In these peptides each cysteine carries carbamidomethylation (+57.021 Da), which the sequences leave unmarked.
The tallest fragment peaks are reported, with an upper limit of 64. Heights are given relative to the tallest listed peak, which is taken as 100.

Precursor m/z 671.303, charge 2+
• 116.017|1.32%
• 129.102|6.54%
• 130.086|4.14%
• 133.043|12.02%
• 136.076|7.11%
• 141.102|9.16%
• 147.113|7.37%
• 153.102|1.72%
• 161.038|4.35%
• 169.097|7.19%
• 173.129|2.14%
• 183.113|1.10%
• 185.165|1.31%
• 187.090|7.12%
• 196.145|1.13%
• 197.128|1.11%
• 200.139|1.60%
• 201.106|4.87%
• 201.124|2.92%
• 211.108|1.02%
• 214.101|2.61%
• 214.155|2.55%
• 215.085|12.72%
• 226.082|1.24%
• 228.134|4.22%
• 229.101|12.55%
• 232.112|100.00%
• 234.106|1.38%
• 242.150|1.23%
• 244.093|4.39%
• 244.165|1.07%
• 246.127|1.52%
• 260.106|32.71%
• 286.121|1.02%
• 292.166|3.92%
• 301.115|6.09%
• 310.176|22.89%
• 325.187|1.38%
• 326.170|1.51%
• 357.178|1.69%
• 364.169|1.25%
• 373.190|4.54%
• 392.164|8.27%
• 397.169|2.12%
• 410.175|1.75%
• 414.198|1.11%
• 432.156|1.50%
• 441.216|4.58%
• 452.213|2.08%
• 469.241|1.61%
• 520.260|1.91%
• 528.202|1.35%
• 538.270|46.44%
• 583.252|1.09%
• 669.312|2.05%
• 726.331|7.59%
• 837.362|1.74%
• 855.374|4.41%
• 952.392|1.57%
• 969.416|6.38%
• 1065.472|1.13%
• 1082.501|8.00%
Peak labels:
ion	m/z
y1-H2O	129.102
y1-NH3	130.086
a1	133.043
immonium Y	136.076
y1	147.113
internal-LN-CO	200.139
internal-MP-CO	201.106
internal-NE-H2O	226.082
internal-LN	228.134
internal-MP	229.101
a2	232.112
internal-NE	244.093
b2	260.106
internal-GMP	286.121
y2-H2O	292.166
internal-NEG	301.115
y2	310.176
internal-LNE	357.178
b3	373.190
internal-PMY	392.164
internal-LNEG	414.198
internal-NEGM	432.156
y3	441.216
y4-H2O	520.260
y4	538.270
y5	669.312
y6	726.331
y7-H2O	837.362
y7	855.374
y8-NH3	952.392
y8	969.416
y9-NH3	1065.472
y9	1082.501
Top candidate: CVLNEGMPMYK
Chance of being right: 99%
Mods: only the fixed ones
Calculated monoisotopic mass: 1340.5927 Da
Cleavages seen: 9 of 10

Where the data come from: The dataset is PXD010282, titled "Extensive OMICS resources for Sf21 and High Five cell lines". The study covers Spodoptera frugiperda and Trichoplusia ni. The sample: strain: Sf21; material: cells; extract: tryptic peptides, high pH reversed-phase prefractionated; method: MaxQuant Andromeda peak list, HCD FTMS. The digestion used trypsin. Fragment peaks have been charge-reduced to 1+ wherever their charge could be determined.